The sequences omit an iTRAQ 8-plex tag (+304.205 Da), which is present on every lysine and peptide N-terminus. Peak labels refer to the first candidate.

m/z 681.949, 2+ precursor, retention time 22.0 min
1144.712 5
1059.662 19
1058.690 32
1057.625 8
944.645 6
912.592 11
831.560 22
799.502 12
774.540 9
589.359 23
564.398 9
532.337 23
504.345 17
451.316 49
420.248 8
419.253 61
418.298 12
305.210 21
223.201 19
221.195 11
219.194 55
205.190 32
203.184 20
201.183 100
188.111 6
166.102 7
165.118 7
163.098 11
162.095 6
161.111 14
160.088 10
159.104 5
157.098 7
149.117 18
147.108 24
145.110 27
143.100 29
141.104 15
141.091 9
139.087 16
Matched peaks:
  451.316 y1+
  564.398 y2+
  774.540 y4+
  831.560 y5+
  944.645 y6+
  419.253 b1+
  532.337 b2+
  589.359 b3+
  799.502 b5+
  912.592 b6+
  504.345 a2+
  305.210 cleaved tag
Peptide matches: {"NIGPLIK": "99%"}
Modifications: only the fixed ones | Elemental formula: C49[13C]14H111N15[15N]2O15 | Calculated monoisotopic mass: 1361.8856 Da | Backbone bonds with an ion: 5 of 6 | Measured neutral mass: 1361.883 Da | Stretches of unproven order: P4-L5

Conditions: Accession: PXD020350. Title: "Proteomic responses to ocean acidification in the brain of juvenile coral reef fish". organism=Acanthochromis polyacanthus. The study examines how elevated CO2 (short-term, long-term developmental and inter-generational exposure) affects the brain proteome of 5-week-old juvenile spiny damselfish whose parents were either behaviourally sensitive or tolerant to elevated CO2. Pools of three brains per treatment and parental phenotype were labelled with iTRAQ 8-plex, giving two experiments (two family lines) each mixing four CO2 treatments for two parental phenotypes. The sample: material: whole brain; time: juvenile, 5 weeks old; extract: protein, tryptic peptides, SCX fractionated; mixed channels: control and elevated CO2 (short-term, long-term, inter-generational) for sensitive and tolerant parental phenotypes. Proteins were cut into peptides with trypsin. Recorded on Q Exactive HF.